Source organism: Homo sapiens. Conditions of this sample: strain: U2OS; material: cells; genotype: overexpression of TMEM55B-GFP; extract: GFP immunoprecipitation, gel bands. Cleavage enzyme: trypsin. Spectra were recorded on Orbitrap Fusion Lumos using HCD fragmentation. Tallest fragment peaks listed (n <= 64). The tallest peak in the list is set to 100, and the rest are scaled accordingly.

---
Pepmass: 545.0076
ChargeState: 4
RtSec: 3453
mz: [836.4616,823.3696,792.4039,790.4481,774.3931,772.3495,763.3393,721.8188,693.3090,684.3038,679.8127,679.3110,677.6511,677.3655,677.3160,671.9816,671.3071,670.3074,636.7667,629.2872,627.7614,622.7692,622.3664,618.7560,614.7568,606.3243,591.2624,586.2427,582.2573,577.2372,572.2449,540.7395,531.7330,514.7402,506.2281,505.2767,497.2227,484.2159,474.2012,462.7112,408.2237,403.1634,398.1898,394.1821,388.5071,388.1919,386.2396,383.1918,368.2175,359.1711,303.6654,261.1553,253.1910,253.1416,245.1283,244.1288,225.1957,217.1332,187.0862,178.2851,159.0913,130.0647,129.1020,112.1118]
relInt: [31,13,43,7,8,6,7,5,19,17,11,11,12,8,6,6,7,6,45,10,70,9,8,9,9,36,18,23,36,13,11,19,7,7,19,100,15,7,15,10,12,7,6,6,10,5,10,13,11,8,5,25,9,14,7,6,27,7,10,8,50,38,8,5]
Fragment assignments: 261.16 = y2 +NK, 408.22 = y3 +F, 505.28 = y4 +P, 253.14 = y4++, 606.32 = y5 +T, 303.67 = y5++, 792.40 = y6 +W, 629.29 = b5, 823.37 = b7 +GH, 462.71 = b8++ +T, 506.23 = b9++ +S, 586.24 = b10++ +C[+57.0215], 636.77 = b11++ +T, 693.31 = b12++ +L, 129.10 = y1-H2O, 244.13 = y2-NH3, 774.39 = y6-H2O, 388.19 = y6-NH3++, 497.22 = b9-H2O++, 577.24 = b10-H2O++, 627.76 = b11-H2O++, 684.30 = b12-H2O++, 217.13 = internal-PF-CO, 245.13 = internal-PF, 359.17 = internal-PFN, 159.09 = imm. W
Rank 1: DERLDGHTSC[+57.0215]TLWTPFNK
Probability: 0.99
Theoretical neutral mass: 2176.0008 Da
Precursor mass error: +0.2 ppm
Bonds covered: 11 of 17
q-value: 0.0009
Protein match: TBC1 domain family member 9B (TBC1D9B, Q66K14)
Position in protein: 299-316
Order not shown by the fragments: D1-D5, G6-H7, N17-K18